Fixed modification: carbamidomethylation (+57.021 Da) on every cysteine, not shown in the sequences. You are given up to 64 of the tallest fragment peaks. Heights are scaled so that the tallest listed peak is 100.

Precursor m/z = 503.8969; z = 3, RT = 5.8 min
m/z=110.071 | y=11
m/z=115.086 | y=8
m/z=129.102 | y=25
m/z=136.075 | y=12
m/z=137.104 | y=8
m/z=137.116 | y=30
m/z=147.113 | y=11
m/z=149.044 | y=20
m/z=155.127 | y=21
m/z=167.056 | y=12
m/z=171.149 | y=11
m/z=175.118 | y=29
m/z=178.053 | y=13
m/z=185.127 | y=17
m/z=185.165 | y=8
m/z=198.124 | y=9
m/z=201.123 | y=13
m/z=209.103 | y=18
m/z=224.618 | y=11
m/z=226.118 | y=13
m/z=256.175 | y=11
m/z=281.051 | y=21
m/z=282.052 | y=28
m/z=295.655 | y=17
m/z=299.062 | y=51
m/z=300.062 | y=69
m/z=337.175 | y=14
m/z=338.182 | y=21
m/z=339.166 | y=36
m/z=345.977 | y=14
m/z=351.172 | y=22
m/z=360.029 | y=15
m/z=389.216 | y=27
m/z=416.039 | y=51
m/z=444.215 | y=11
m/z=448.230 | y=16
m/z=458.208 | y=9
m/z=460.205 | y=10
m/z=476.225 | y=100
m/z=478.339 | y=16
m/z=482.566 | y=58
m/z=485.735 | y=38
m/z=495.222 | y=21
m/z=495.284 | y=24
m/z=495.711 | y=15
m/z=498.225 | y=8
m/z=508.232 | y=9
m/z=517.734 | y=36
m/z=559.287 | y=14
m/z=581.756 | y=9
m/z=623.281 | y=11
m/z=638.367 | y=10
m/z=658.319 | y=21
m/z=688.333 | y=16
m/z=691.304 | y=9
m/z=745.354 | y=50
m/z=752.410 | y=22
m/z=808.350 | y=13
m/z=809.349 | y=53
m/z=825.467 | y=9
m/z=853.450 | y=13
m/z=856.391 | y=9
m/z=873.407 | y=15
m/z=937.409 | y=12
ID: DGR[Label:13C(6)15N(4)]HPQGEQM[Oxidation]YR[Label:13C(6)15N(4)] (confidence 99%)
Modified residues: a heavy SILAC label on R3, oxidation on M10 and a heavy SILAC label on R12
Theoretical neutral mass: 1508.6693 Da
Matched intensity: 43%
Bonds covered: 8 of 11
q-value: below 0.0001
Species: Homo sapiens
Neutral mass: 1508.669 Da
Residues the ladder does not order: D1-R3, G7-E8
Labelled peaks:
- Imm-H, 110.071
- Imm-Y, 136.075
- y1, 185.127
- b3, 339.166
- b6^2, 351.172
- a4, 448.230
- b4-H2O, 458.208
- y7-H2O^2, 460.205
- b4, 476.225
- parent-CH4SO^3, 482.566
- y8-CH4SO^2, 485.735
- y3, 495.222
- parent-NH3^3, 498.225
- b9^2, 508.232
- y8^2, 517.734
- y4-CH4SO, 559.287
- b10^2, 581.756
- y4, 623.281
- y5-CH4SO, 688.333
- y6-CH4SO, 745.354
- y6, 809.349
- y7-CH4SO, 873.407
- y7, 937.409

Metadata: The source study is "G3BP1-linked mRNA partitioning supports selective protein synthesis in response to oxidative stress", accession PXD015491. Sample organism: Homo sapiens. Recorded for this sample: strain: PC-3; material: cells; extract: streptavidin pull-down of APEX-biotinylated proteins; silac mix: light empty-vector APEX control and heavy APEX-G3BP1. The digest was prepared with trypsin. Instrument and fragmentation method: Orbitrap Fusion Lumos, HCD.